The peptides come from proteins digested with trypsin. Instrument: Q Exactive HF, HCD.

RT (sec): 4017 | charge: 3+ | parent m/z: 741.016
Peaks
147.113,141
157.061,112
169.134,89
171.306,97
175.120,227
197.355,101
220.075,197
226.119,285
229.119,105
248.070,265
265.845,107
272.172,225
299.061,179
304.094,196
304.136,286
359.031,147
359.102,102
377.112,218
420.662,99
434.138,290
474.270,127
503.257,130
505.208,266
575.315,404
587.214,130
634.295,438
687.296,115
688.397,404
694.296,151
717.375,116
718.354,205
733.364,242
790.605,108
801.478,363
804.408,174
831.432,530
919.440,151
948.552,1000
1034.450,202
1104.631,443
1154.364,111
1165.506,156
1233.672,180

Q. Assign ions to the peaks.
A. y1 175.120, y4 503.257, PQMDD internal 587.214, y5 634.295, y12-NH3²⁺ 687.296, b6 718.354, y6 733.364, y7 804.408, b7 831.432, y8 919.440, y9 1034.450, y10 1165.506

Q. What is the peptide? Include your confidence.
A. VFRAEDLPQMDDAVMDNVR
P(correct): 99%

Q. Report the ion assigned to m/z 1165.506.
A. That's y10 at m/z 1165.506, in other words the last 10 residues (MDDAVMDNVR), charge 1+.

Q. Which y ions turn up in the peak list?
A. y1, y4, y5, y6, y7, y8, y9 and y10.

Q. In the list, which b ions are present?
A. b6 and b7.

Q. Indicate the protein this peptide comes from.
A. Dysferlin (DYSF, A6QQP7), residues 387 to 405.